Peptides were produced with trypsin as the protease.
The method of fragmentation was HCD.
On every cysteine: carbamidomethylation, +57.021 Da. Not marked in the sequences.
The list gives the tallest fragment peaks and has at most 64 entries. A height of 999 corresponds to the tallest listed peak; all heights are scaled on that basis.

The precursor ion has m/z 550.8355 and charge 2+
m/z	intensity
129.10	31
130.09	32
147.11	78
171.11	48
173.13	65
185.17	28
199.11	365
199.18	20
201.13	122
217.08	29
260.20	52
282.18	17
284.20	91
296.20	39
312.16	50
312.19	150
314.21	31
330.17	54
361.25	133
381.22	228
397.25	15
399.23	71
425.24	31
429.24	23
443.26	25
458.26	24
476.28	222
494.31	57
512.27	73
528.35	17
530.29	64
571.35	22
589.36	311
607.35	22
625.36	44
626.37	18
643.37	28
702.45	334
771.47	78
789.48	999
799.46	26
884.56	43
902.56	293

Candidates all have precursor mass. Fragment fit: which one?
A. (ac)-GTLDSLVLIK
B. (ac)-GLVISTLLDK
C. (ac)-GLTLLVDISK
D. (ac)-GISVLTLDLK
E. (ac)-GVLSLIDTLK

(ac)-GVLSLIDTLK (E). Matching the b and y ions to the spectrum gives 2 for A, 4 for B, 1 for C, 5 for D and 11 for E.

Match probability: 0.99
Explained peaks: 129.10 y1-H2O, 130.09 y1-NH3, 147.11 y1, 171.11 a2, 173.13 internal LS-CO, 199.11 b2, 201.13 internal LS, 217.08 internal DT, 260.20 y2, 284.20 a3, 296.20 internal LSL-H2O, 312.16 internal IDT-H2O, 312.19 b3, 314.21 internal LSL, 330.17 internal IDT, 361.25 y3, 381.22 b4-H2O, 399.23 b4, 429.24 internal SLID, 443.26 internal LIDT, 458.26 y4-H2O, 476.28 y4, 571.35 y5-H2O, 589.36 y5, 702.45 y6, 771.47 y7-H2O, 789.48 y7, 884.56 y8-H2O, 902.56 y8